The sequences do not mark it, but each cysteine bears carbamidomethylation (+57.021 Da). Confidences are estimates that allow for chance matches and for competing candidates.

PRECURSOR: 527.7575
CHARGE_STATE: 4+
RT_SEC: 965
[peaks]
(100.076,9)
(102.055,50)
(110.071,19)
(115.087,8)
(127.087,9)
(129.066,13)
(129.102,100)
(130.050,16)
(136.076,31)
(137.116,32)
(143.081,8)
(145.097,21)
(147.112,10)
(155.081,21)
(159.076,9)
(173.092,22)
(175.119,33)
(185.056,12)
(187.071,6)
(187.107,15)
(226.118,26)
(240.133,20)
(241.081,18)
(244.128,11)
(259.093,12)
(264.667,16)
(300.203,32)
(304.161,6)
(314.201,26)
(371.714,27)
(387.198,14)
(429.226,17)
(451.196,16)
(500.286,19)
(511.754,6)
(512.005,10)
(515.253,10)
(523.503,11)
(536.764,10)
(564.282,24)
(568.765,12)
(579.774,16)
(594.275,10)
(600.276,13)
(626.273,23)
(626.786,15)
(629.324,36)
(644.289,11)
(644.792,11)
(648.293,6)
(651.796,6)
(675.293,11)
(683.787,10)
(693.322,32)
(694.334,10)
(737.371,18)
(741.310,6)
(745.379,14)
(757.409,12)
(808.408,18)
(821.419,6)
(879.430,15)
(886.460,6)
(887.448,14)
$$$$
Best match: RKKDVDDDGEEKELM(ox)ER (99%)
Elemental formula: C84H142N26O35S
Calculated mass: 2106.9852 Da
Precursor mass error: +7.5 ppm
Intensity explained: 42%
Bonds covered: 13 of 16
Measured neutral mass: 2107.001 Da
Order not fixed by the main ion series: R1-D4
What each peak is:
102.055	Imm-E
175.119	y(1)
264.667	b(4)^2
304.161	y(2)
314.201	b(5)^2
371.714	b(6)^2
387.198	y(3)-64
429.226	b(7)^2
451.196	y(3)
500.286	y(4)-64
511.754	precursor-64^4
512.005	precursor-64^4 isotope
515.253	b(9)^2
523.503	precursor-17^4
536.764	y(9)-64^2
564.282	y(4)
568.765	y(9)^2
579.774	b(10)^2
626.273	y(10)^2
629.324	y(5)-64
644.289	b(11)^2
644.792	b(11)^2 isotope
651.796	y(11)-64^2
683.787	y(11)^2
693.322	y(5)
741.310	y(12)^2
821.419	y(6)
886.460	y(7)-64

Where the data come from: Taxonomy: Homo sapiens. Experimental condition: material: breast tumour tissue (FFPE) spiked with super-SILAC mix. Protease used: trypsin. Spectra were acquired by HCD fragmentation.